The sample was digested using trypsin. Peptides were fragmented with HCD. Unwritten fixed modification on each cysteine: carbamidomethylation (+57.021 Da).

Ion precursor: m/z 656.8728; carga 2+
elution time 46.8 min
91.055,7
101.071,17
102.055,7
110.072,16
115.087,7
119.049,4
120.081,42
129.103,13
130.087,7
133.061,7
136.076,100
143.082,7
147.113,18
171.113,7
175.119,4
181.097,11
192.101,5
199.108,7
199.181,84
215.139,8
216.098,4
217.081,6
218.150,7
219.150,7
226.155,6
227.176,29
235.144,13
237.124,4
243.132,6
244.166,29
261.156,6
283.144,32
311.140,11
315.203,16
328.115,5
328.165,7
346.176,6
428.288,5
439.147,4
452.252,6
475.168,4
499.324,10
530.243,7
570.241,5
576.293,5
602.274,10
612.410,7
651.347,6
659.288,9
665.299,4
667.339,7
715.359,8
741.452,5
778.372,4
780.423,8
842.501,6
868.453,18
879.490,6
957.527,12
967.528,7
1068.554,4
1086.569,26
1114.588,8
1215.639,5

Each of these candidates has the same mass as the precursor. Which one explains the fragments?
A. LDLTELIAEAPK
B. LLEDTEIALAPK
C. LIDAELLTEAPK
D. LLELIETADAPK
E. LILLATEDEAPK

It's B: LLEDTEIALAPK.

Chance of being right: 99%
Assignments:
- imm(E), 102.055
- y(1)-H2O, 129.103
- y(1)-NH3, 130.087
- y(1), 147.113
- a(2), 199.181
- y(2)-H2O, 226.155
- b(2), 227.176
- y(2), 244.166
- y(3), 315.203
- y(4), 428.288
- int. EDTE, 475.168
- y(5), 499.324
- y(6), 612.410
- y(7), 741.452
- y(8), 842.501
- y(9), 957.527
- y(10)-H2O, 1068.554
- y(10), 1086.569
Looks chimeric with: YFVEQGHNIVLSQSFAK, charge 3, m/z 656.34; its peaks: y(2) 218.150, b(2) 311.140, y(4) 452.252, y(6) 667.339, y(7) 780.423, y(8) 879.490